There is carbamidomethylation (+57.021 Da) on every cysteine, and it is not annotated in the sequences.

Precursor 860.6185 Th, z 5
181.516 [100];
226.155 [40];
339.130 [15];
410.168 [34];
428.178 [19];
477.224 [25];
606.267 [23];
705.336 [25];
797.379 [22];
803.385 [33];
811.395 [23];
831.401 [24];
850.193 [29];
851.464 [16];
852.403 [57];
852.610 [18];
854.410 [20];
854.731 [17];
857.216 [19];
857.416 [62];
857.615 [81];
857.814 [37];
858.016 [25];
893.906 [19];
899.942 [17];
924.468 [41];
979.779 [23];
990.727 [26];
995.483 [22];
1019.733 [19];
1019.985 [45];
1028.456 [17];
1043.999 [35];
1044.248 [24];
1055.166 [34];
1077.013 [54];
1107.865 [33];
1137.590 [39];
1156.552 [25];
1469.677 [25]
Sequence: KPDAGEVNLNVPKPELVQGMGAHMAANEEYEKFVEGGMGR (prob. 0.90)
Molecular formula: C185H292N52O60S3 | Backbone bonds with an ion: 10 of 39 | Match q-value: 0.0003 | From protein: Uncharacterized protein (CHLRE_09g395769v5, A0A2K3DEL0) | Protein positions: 231-270 | Species: Chlamydomonas reinhardtii | Neutral mass: 4298.056 Da | Residues whose order the peaks leave open: K1-P2, D3-N8, L9-V11, P12-K13, P14-L16, V17-M24, A25-K32, G36-R40
Peaks accounted for:
181.516 [100] "none";
226.155 [40] "b2";
339.130 [15] "none";
410.168 [34] "none";
428.178 [19] "none";
477.224 [25] "y5";
606.267 [23] "y6";
705.336 [25] "y7";
797.379 [22] "none";
803.385 [33] "none";
811.395 [23] "b8";
831.401 [24] "none";
850.193 [29] "none";
851.464 [16] "b16²⁺";
852.403 [57] "y8";
852.610 [18] "none";
854.410 [20] "none";
854.731 [17] "none";
857.216 [19] "prec-NH3⁵⁺";
857.416 [62] "prec-NH3⁵⁺ M+1";
857.615 [81] "prec-NH3⁵⁺ M+2";
857.814 [37] "prec-NH3⁵⁺ M+3";
858.016 [25] "none";
893.906 [19] "y16²⁺";
899.942 [17] "none";
924.468 [41] "none";
979.779 [23] "y27³⁺";
990.727 [26] "none";
995.483 [22] "none";
1019.733 [19] "none";
1019.985 [45] "none";
1028.456 [17] "none";
1043.999 [35] "none";
1044.248 [24] "none";
1055.166 [34] "none";
1077.013 [54] "none";
1107.865 [33] "none";
1137.590 [39] "b11";
1156.552 [25] "none";
1469.677 [25] "none"

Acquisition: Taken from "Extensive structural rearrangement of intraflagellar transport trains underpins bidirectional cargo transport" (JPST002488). Source organism: Chlamydomonas reinhardtii. Sample conditions: strain: CC-4422 (dhc1b-3, mt+); genotype: dhc1b-3 temperature-sensitive dynein-2 heavy chain mutant; material: cilia; treatment: 34 °C for 10 hours, in situ DSSO cross-linking; medium: Tris-acetate-phosphate (TAP); extract: DSSO cross-linked peptides, size exclusion chromatography fraction; fraction: SEC B2. Digestion protease: trypsin. The measurements were made on Orbitrap Eclipse.